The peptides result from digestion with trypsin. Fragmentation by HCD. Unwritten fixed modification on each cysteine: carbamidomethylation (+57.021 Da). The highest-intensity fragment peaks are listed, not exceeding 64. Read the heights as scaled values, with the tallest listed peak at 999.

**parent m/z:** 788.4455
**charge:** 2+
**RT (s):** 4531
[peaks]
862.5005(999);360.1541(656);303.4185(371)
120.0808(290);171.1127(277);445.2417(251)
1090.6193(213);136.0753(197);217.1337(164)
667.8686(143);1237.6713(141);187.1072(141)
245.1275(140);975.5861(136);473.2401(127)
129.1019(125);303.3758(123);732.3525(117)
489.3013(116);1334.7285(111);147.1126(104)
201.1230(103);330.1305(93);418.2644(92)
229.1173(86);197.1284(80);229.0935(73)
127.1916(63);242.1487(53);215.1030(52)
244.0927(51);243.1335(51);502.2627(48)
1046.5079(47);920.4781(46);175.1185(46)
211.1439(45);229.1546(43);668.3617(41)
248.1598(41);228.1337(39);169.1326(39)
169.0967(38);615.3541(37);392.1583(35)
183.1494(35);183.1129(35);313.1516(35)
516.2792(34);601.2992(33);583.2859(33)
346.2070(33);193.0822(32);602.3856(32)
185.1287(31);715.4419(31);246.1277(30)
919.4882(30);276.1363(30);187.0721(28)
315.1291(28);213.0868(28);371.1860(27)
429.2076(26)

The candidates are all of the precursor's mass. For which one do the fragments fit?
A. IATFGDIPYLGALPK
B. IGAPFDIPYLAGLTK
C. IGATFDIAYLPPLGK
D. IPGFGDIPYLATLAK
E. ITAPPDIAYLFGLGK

Final answer: B, IGAPFDIPYLAGLTK. Count the b and y ions that match: 2 for A, 14 for B, 5 for C, 2 for D and 1 for E.

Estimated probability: 99%
Marked peaks: imm. F (120.0808), y1-H2O (129.1019), imm. Y (136.0753), y1 (147.1126), int. AP (169.0967), b2 (171.1127), int. IP-CO (183.1494), int. LA (185.1287), int. DI-CO (201.1230), int. IP (211.1439), int. PF-CO (217.1337), int. DI (229.1173), b3 (242.1487), int. PF (245.1275), y2 (248.1598), int. PFD (360.1541), y4 (418.2644), int. PYLA (445.2417), int. PFDI (473.2401), y5 (489.3013), int. PYLAG (502.2627), b6-H2O (583.2859), b6 (601.2992), y6 (602.3856), y12(2+) (667.8686), y8 (862.5005), y9 (975.5861), y10 (1090.6193), y11 (1237.6713), y12 (1334.7285)